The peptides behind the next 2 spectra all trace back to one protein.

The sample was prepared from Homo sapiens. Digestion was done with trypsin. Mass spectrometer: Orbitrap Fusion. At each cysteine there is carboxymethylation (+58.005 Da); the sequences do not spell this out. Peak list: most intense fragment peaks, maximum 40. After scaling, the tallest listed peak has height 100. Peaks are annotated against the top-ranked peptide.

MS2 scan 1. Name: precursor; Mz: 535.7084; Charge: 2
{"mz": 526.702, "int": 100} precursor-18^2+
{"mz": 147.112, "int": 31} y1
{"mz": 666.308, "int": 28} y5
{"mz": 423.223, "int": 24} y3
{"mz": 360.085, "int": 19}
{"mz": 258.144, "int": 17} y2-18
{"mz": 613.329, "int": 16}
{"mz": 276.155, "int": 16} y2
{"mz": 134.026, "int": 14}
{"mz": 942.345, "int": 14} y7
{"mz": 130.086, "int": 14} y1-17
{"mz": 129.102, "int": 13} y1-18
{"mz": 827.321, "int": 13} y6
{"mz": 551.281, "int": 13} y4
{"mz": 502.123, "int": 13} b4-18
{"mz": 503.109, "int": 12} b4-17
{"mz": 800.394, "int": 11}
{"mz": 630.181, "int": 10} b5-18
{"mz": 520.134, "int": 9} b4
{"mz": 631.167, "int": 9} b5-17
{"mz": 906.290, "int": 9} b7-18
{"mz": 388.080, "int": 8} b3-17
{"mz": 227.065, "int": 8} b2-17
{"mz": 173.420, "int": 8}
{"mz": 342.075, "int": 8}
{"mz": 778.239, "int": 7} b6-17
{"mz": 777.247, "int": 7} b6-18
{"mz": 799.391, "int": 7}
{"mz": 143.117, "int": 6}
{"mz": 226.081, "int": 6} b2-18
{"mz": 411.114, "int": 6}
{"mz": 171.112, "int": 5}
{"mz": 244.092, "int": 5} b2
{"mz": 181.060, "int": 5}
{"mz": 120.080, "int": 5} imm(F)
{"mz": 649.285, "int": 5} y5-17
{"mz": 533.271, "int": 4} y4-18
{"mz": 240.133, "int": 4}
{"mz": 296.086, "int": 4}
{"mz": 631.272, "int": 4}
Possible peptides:
- QN(deam)CDQFEK [0.99]

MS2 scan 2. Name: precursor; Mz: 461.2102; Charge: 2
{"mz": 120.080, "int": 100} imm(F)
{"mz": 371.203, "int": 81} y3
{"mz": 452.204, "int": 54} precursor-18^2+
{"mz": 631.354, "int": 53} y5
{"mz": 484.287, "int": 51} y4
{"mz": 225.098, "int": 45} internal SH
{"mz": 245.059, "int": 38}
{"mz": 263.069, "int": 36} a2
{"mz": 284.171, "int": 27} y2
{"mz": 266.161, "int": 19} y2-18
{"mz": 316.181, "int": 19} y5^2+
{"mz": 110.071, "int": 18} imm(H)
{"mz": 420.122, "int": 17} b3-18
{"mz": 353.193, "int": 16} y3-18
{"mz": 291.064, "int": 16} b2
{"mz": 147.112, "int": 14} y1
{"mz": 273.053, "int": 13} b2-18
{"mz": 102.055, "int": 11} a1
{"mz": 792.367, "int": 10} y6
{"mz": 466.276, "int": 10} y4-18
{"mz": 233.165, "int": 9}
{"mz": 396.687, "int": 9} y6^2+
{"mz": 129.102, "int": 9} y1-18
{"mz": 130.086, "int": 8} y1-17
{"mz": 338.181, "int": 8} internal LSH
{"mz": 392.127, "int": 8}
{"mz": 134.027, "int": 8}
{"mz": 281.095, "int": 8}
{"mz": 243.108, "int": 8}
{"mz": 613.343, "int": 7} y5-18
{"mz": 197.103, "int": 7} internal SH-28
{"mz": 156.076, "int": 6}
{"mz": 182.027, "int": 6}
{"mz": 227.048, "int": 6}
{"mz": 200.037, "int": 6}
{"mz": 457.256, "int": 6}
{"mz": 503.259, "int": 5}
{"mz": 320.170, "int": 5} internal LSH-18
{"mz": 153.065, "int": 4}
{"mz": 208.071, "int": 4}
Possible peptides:
- ECFLSHK [0.99]

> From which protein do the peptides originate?
Albumin (ALB, P02769, Bos taurus).

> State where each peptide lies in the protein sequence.
ECFLSHK (124-130), QNCDQFEK (413-420).

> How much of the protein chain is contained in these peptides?
2%, that is 15 of 607 residues.